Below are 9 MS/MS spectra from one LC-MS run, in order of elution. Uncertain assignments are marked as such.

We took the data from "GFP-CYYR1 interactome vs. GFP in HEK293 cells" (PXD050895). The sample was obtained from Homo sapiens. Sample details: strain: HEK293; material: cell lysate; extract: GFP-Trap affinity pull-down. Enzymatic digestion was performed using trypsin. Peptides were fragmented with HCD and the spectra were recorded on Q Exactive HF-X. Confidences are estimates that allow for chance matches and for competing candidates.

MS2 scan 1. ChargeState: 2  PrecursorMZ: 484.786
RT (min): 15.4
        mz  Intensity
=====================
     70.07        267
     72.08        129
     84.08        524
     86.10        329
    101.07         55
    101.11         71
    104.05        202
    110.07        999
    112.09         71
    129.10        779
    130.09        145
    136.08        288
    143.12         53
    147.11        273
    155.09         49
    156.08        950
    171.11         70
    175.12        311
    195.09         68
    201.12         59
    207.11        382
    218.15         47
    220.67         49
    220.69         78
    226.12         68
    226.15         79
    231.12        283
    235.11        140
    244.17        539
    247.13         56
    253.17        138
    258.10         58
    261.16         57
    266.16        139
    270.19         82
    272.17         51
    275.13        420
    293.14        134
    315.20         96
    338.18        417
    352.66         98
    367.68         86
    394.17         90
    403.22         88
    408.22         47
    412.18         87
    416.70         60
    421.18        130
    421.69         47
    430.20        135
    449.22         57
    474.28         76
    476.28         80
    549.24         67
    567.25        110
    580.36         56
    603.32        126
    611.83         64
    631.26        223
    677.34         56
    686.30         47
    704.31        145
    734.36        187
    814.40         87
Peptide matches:
* LRPVNQNK, 0.90
Monoisotopic mass: 967.5563 Da | Backbone bonds with an ion: 4 of 7 | Organism: Homo sapiens
Marked peaks:
70.07,imm. P
72.08,imm. V
84.08,imm. K-NH3
86.10,imm. L/I
101.07,imm. Q
101.11,imm. K
112.09,imm. R-NH3
129.10,y1-H2O+
130.09,y1-NH3+
147.11,y1+
253.17,b2-NH3+
261.16,y2+
270.19,b2+
403.22,b7-NH3++
476.28,p-NH3++
580.36,b5+

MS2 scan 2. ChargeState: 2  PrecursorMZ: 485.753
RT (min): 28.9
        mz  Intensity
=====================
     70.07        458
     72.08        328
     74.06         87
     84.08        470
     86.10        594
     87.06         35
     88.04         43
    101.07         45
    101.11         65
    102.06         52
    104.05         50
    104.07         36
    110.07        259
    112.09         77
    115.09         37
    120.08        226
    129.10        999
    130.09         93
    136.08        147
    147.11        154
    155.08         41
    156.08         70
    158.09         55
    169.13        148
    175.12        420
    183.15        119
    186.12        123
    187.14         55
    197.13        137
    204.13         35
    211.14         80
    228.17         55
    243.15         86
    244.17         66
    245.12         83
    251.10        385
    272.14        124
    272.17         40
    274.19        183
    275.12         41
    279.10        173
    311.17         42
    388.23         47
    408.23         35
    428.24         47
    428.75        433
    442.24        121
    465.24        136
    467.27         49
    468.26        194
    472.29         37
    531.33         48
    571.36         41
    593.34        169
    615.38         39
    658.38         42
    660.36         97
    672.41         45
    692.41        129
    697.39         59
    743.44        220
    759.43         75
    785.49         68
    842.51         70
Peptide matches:
* DYVKGFGGK, 0.99
Monoisotopic mass: 969.4920 Da | Backbone bonds with an ion: 7 of 8 | Organism: Homo sapiens
Marked peaks:
72.08,imm. V
84.08,imm. K-NH3
88.04,a1+
101.11,imm. K
120.08,imm. F
129.10,y1-H2O+
130.09,y1-NH3+
136.08,imm. Y
147.11,y1+
186.12,y2-H2O+
204.13,y2+
243.15,y3-H2O+
251.10,a2+
279.10,b2+
408.23,y4+
428.24,y8++
465.24,y5+
593.34,y6+
692.41,y7+

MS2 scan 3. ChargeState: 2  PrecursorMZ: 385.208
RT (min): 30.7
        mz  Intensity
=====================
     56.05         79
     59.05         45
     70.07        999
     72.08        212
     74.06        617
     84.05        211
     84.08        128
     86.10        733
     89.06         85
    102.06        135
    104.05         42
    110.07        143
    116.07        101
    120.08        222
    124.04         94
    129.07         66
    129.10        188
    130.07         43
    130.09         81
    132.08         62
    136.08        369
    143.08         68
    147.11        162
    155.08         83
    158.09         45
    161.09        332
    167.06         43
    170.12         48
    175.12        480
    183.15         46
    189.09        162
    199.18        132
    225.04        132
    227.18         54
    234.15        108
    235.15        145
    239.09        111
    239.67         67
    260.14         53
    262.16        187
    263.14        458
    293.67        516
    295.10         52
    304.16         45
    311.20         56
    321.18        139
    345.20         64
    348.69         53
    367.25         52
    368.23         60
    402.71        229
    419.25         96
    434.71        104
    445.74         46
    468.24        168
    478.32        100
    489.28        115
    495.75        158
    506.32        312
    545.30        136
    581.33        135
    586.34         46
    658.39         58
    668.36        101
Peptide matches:
* TSLFSSK, 0.99
Monoisotopic mass: 768.4018 Da | Backbone bonds with an ion: 6 of 6 | Organism: Homo sapiens
Marked peaks:
74.06,a1+
84.08,imm. K-NH3
86.10,imm. L/I
120.08,imm. F
129.10,y1-H2O+
130.09,y1-NH3+
147.11,y1+
161.09,a2+
189.09,b2+
234.15,y2+
321.18,y3+
468.24,y4+
581.33,y5+
668.36,y6+

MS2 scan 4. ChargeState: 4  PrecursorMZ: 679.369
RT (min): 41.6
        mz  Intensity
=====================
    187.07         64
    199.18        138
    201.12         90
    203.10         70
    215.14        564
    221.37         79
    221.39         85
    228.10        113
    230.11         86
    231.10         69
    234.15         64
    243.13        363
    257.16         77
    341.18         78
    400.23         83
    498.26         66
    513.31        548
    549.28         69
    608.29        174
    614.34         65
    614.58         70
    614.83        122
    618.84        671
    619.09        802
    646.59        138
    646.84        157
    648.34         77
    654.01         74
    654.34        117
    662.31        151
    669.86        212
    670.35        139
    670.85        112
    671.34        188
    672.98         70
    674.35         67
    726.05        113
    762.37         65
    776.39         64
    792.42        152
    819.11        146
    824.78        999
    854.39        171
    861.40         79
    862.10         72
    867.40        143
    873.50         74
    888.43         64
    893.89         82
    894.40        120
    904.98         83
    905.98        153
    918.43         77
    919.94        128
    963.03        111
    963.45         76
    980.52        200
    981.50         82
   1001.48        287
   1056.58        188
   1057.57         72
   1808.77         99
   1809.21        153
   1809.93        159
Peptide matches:
* IEPSINHILSTRKPGKEEGDPLQR, 0.60
* something else, 0.40
Marked peaks:
215.14,a2+
243.13,b2+
257.16,y4++
513.31,y4+
549.28,int PSINH
618.84,y22++++
619.09,y22++++ iso1
654.34,b6+
792.42,y21+++
824.78,y22+++
905.98,y16++

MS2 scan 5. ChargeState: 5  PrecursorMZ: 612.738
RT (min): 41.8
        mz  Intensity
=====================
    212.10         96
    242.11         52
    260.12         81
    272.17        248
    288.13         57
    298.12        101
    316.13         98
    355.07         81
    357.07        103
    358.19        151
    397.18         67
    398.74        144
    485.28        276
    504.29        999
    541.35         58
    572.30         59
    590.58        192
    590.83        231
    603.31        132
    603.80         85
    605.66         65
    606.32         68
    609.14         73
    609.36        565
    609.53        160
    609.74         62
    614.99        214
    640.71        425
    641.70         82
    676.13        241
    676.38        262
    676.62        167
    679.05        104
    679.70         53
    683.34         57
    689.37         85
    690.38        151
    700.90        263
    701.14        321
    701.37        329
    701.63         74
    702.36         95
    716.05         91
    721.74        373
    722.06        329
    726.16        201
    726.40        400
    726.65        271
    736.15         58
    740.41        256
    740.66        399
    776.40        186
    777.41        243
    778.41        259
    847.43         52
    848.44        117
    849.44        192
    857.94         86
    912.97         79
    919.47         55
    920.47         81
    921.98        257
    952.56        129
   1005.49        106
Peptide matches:
* TGTVARDPVQDHRPLAQPLPNPSAPLRR, 0.90
Monoisotopic mass: 3058.6537 Da | Backbone bonds with an ion: 10 of 27 | Organism: Homo sapiens
Marked peaks:
242.11,b3-H2O+
260.12,b3+
398.74,y7++
504.29,y9++
541.35,y4+
572.30,b16+++
606.32,int PLPNPS
609.14,p-H2O^5
609.36,y11++
614.99,b17+++
640.71,y17+++
679.05,y18+++
683.34,b7-H2O+
701.37,b7+
721.74,y19+++
849.44,b16-NH3++
857.94,b16++
912.97,b17-H2O++
921.98,b17++

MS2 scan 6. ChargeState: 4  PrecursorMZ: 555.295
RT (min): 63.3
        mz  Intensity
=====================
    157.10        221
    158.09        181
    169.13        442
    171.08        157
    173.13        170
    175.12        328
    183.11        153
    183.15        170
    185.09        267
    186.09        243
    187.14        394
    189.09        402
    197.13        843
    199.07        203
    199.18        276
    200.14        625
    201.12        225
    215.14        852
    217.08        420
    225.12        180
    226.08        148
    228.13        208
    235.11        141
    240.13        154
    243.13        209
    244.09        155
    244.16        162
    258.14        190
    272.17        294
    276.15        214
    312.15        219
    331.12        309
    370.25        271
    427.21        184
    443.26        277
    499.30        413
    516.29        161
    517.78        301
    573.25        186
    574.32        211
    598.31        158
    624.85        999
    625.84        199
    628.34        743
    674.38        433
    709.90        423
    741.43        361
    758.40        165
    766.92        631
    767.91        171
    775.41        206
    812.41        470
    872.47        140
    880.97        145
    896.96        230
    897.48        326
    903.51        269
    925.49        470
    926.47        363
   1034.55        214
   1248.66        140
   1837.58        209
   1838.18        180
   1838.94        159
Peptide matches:
* ELSENINAVTLMKEELKEK, 0.99
Monoisotopic mass: 2217.1562 Da | Backbone bonds with an ion: 11 of 18 | Organism: Homo sapiens
Marked peaks:
215.14,a2+
225.12,b2-H2O+
243.13,b2+
258.14,y2-H2O+
276.15,y2+
312.15,b3-H2O+
331.12,int SEN
443.26,y7-H2O++
517.78,y8++
573.25,b5+
574.32,y9++
624.85,y10++
674.38,y11++
709.90,y12++
758.40,y6-NH3+
766.92,y13++
775.41,y6+
903.51,y7+
1034.55,y8+
1248.66,y10+

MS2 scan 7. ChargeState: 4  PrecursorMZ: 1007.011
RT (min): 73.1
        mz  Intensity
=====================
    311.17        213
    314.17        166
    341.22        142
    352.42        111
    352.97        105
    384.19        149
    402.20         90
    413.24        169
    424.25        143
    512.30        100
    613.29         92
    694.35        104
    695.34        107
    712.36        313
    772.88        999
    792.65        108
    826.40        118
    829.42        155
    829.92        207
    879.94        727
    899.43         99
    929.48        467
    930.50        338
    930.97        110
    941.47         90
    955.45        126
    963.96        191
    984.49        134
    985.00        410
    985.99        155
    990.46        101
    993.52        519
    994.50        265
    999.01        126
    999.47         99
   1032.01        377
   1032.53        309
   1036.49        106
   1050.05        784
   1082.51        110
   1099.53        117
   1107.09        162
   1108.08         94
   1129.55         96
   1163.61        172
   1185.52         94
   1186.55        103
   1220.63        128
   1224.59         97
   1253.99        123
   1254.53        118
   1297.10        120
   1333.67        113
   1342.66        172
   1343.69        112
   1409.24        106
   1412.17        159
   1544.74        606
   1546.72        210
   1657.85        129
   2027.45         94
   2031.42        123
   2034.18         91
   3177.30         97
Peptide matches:
* INSSPNVNTTASGVEDLNIIQVTIPDDDNERLSKVEK, 0.90
Monoisotopic mass: 4024.0237 Da | Backbone bonds with an ion: 14 of 36 | Organism: Homo sapiens
Marked peaks:
311.17,int PNV
341.22,int LNI
384.19,b4-H2O+
402.20,b4+
613.29,b6+
694.35,b7-H2O+
695.34,b7-NH3+
712.36,b7+
772.88,y13++
826.40,b8+
829.42,y14++
829.92,y14++ iso1
879.94,y15++
929.48,y16++
984.49,y17-H2O++
985.00,y17-NH3++
993.52,y17++
1050.05,y18++
1082.51,b11-NH3+
1099.53,b11+
1163.61,y20++
1186.55,b12+
1333.67,y23-NH3++
1342.66,b14+
1544.74,y13+
1657.85,y14+

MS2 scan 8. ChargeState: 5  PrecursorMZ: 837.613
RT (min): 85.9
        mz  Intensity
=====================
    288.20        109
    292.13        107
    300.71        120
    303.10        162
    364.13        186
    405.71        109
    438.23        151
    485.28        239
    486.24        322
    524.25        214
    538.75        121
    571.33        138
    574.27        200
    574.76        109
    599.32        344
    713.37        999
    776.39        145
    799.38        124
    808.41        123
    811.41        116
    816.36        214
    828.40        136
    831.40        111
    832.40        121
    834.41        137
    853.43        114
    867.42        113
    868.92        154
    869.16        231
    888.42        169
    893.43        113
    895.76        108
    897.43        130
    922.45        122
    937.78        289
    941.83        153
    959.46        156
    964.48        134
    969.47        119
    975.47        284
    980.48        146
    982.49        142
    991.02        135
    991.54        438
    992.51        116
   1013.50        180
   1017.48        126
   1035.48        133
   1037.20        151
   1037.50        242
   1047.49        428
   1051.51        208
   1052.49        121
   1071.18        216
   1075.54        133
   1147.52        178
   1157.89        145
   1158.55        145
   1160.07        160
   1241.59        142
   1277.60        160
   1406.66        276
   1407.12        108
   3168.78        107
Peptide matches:
* RNGTGINPYCALIEEAYGLDKIEFLQSHENQEIYQK, 0.90
Monoisotopic mass: 4183.0321 Da | Backbone bonds with an ion: 16 of 35 | Organism: Homo sapiens
Marked peaks:
292.13,int AYG
364.13,int PYC
405.71,b8++
438.23,y3+
486.24,b5+
538.75,b10++
574.27,b11++
599.32,b6+
713.37,b7+
808.41,y6+
832.40,y13++
888.42,y14-NH3++
922.45,y7+
937.78,y23+++
975.47,y24+++
1051.51,y8+
1071.18,y27+++
1147.52,b11+
1157.89,y29+++
1160.07,y19++
1241.59,y20++

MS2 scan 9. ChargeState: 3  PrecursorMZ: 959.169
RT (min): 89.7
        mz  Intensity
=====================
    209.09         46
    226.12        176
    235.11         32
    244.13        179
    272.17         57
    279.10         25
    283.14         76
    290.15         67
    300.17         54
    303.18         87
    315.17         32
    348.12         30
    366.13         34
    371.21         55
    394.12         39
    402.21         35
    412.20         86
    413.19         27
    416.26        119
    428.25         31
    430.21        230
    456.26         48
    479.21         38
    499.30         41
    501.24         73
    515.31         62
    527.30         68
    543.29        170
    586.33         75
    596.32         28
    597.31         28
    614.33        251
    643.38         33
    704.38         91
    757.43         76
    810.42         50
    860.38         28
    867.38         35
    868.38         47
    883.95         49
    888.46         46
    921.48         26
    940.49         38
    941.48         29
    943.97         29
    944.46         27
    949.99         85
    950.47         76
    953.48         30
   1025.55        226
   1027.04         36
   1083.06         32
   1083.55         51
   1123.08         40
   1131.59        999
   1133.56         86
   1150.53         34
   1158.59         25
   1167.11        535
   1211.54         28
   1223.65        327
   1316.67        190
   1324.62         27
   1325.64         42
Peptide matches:
* DKWLAPDGLIFPDRATLYVTAIEDR, 0.99
Monoisotopic mass: 2874.4916 Da | Backbone bonds with an ion: 12 of 24 | Organism: Homo sapiens
Marked peaks:
226.12,b2-H2O+
244.13,b2+
272.17,int WL-CO
290.15,y2+
300.17,int WL
371.21,int WLA
402.21,y7++
412.20,b3-H2O+
413.19,b3-NH3+
430.21,b3+
499.30,int KWLA
543.29,b4+
586.33,a5+
596.32,b5-H2O+
597.31,b5-NH3+
614.33,b5+
704.38,y12++
810.42,y14++
883.95,y15++
940.49,y16++
953.48,p-NH3+++
1025.55,y18++
1083.06,y19++
1083.55,y19++ iso1
1123.08,y20-NH3++
1131.59,y20++
1158.59,y21-NH3++
1167.11,y21++
1223.65,y22++
1316.67,y23++